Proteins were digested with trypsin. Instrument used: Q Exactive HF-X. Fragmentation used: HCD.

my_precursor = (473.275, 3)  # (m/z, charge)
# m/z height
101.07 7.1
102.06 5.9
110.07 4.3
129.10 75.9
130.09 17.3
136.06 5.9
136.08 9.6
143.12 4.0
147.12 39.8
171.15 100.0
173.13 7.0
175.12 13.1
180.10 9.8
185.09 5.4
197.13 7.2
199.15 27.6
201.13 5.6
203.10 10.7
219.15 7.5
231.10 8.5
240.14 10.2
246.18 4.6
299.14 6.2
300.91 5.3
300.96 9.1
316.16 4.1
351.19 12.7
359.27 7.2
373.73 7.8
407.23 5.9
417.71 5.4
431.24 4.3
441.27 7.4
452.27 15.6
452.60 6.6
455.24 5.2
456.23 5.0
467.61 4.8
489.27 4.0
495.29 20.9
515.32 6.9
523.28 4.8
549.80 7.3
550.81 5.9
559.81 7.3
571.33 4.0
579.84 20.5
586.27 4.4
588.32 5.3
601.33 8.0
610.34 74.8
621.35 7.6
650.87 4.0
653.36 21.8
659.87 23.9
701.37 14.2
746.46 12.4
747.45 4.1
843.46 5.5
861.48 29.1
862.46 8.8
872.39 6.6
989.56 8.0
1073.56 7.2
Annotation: 147.12 (y1), 246.18 (y2), 359.27 (y3), 746.46 (y7), 373.73 (y7^2), 861.48 (y8), 431.24 (y8^2), 989.56 (y9), 495.29 (y9^2), 559.81 (y10^2), 610.34 (y11^2), 407.23 (y11^3), 659.87 (y12^2), 199.15 (b2), 129.10 (y1-H2O), 130.09 (y1-NH3), 843.46 (y8-H2O), 550.81 (y10-H2O^2), 601.33 (y11-H2O^2), 650.87 (y12-H2O^2), 171.15 (a2), 467.61 (precursor-NH3^3), 173.13 (VT-CO internal), 201.13 (VT internal), 203.10 (TE-CO internal), 231.10 (TE internal), 102.06 (immonium E)
Proposed sequence: VVTEKN[Deamidated]GSKDLVK (confident)
PTMs: deamidation on N6
Calculated monoisotopic mass: 1416.7824 Da
Share of listed intensity explained: 64%
Bond coverage: 9 of 12
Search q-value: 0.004
Species: Carnobacterium maltaromaticum
Residues the ladder does not order: G7-D10